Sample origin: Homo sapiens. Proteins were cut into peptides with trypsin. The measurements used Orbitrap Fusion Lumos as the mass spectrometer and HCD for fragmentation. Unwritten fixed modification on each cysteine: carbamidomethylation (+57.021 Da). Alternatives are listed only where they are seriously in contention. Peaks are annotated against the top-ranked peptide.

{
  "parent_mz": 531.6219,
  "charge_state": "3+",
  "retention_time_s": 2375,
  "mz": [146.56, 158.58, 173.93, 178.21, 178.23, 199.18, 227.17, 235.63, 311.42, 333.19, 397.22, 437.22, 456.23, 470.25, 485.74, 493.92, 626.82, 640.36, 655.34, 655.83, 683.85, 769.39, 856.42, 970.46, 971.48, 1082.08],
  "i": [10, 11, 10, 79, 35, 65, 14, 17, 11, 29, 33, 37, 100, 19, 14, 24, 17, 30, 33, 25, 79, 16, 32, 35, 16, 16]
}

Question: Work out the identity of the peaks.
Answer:
456.23 y12+++
683.85 y12++
199.18 a2+
437.22 y11+++
970.46 y9+
655.34 y11++
397.22 internal-GPK(gg)
856.42 y8+
640.36 y6+
333.19 y3+
493.92 y13+++
470.25 y4+
235.63 y4++
769.39 y7+
485.74 y9++
227.17 b2+

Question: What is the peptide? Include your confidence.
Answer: LLGPK(gg)NSEGLHSAR (99%)